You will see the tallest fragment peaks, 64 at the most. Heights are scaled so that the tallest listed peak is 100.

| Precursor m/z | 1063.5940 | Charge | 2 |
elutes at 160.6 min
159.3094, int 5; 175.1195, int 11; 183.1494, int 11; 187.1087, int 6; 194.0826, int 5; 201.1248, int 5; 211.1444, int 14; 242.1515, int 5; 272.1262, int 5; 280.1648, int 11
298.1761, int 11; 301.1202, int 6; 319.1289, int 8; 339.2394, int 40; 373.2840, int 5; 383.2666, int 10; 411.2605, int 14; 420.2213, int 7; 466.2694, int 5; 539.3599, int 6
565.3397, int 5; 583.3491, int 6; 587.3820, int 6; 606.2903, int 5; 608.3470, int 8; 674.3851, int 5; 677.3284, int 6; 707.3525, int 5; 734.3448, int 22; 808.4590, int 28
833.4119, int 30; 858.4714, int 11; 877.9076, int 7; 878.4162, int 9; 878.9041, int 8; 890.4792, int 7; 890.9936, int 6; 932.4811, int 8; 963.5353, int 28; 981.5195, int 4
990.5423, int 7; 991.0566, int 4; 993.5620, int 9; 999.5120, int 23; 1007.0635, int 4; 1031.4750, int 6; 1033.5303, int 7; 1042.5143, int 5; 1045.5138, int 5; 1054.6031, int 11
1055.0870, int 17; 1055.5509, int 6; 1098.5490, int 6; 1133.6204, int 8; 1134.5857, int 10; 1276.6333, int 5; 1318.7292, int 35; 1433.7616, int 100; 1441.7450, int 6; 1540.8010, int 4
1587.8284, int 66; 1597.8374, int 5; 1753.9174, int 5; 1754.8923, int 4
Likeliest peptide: LSPIKPGDPIDYKDVDLLK, confident
Modifications: none; Elemental formula: C98H160N22O30; Explained intensity: 62%; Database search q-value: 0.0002; Observed mass: 2125.173 Da
Marked peaks: 373.2840 y3, 587.3820 y5, 993.5620 y8, 1318.7292 y11, 1433.7616 y12, 1587.8284 y14, 858.4714 y15++, 963.5353 y17++, 1007.0635 y18++, 201.1248 b2, 298.1761 b3, 411.2605 b4, 539.3599 b5, 808.4590 b8, 1133.6204 b11, 1753.9174 b16, 990.5423 b18++, 280.1648 b3-H2O, 981.5195 b18-H2O++, 383.2666 a4, 1054.6031 parent-H2O++, 1055.0870 parent-NH3++, 183.1494 int. PI-CO, 211.1444 int. PI, 339.2394 int. PIK, 608.3470 int. PIKPGD

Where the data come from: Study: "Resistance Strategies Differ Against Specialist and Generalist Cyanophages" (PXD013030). Experimental condition: organism: Synechococcus; treatment: cyanophage infection. Proteins were proteolysed with trypsin. Spectra were recorded on Q Exactive using HCD fragmentation.